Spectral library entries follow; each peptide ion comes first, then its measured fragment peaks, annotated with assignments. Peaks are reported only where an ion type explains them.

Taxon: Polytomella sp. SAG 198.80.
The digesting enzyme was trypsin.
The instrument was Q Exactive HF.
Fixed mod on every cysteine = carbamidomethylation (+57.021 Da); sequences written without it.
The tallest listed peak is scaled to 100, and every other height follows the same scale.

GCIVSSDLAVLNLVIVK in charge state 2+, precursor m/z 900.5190
129.1021 3 y1-H2O
130.0864 1 y1-NH3
147.1126 3 y1
190.0639 2 a2
218.0591 37 b2
228.1337 4 int. LN
229.1175 3 int. DL
300.1921 3 int. IVS
327.2025 3 int. VLN
331.1423 32 b3
359.2650 8 y3
398.2375 4 int. AVLN
430.2139 7 b4
440.2853 11 int. VLNL
458.3370 6 y4
571.4102 10 y5
685.4513 25 y6
798.5423 26 y7
968.6450 29 y9
1370.8090 100 y13
Posterior probability: 0.99

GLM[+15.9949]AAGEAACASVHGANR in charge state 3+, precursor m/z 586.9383
171.1130 4 b2
175.1191 4 y1
219.0802 4 int. M[+15.9949]A
258.1093 8 int. AGE
318.1485 9 b3
329.1469 6 int. AAGE
396.2275 4 b5-CH4SO
417.2200 24 y4
486.2293 10 y9++
521.7468 11 y10++
537.2549 5 y5-NH3
554.2802 43 y5
557.2644 13 y11++
612.7800 7 y12-H2O++
650.2971 21 y13++
653.3484 20 y6
685.8154 9 y14++
740.3793 51 y7
811.4169 71 y8
954.4266 12 y9-NH3
971.4466 100 y9
1025.4678 8 y10-NH3
1042.4849 70 y10
1113.5179 43 y11
1299.5881 14 y13
Posterior probability: 0.99

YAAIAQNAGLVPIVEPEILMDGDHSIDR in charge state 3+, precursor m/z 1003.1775
183.1482 1 int. PI-CO
211.1440 2 int. PI
235.1075 2 b2
306.1443 5 b3
310.2122 2 int. LVP
340.1872 1 int. PEI
356.1914 2 int. NAGL
391.2338 2 a4
419.2285 1 b4
439.2552 5 int. PIVE
490.2617 2 b5
627.3203 14 y5
636.3105 2 y11++
715.3414 1 b7-NH3
740.3436 1 y13-H2O++
749.3533 11 y13++
799.3678 17 y7
803.4003 2 b8
804.8636 3 y14-H2O++
813.8723 1 y14++
843.4011 2 b9-NH3
860.4219 2 b9
863.4053 1 y15++
914.3925 8 y8
956.4720 1 b10-NH3
968.4770 12 y17++
973.5038 3 b10
1018.0017 2 y18++
1045.4312 17 y9
1055.5520 1 b11-NH3
1072.5818 5 b11
1158.5194 18 y10
1271.6082 9 y11
1400.6311 5 y12
1479.6711 7 y13-H2O
1497.6945 100 y13
1608.7137 7 y14-H2O
1626.7407 28 y14
1725.8020 18 y15
1935.9431 71 y17
Posterior probability: 0.99

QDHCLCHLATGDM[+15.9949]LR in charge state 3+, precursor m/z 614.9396
110.0716 10 Imm-H
175.1190 4 y1
364.1218 3 b3-NH3
371.2404 14 y3-CH4SO
411.1800 3 int. HCL
435.2375 3 y3
467.1747 9 b7-H2O++
467.6713 12 b7-NH3++
543.2883 11 y5-CH4SO
559.2314 3 b9-H2O++
571.2123 5 int. HCLC
607.2837 11 y5
609.2521 3 prec-NH3+++
637.2366 13 b5-NH3
644.3372 44 y6-CH4SO
654.2660 6 b5
708.3406 20 y6
715.3734 100 y7-CH4SO
779.3736 49 y7
797.2734 34 b6-NH3
814.2935 11 b6
828.4597 44 y8-CH4SO
892.4495 14 y8
933.3365 15 b7-H2O
Posterior probability: 0.99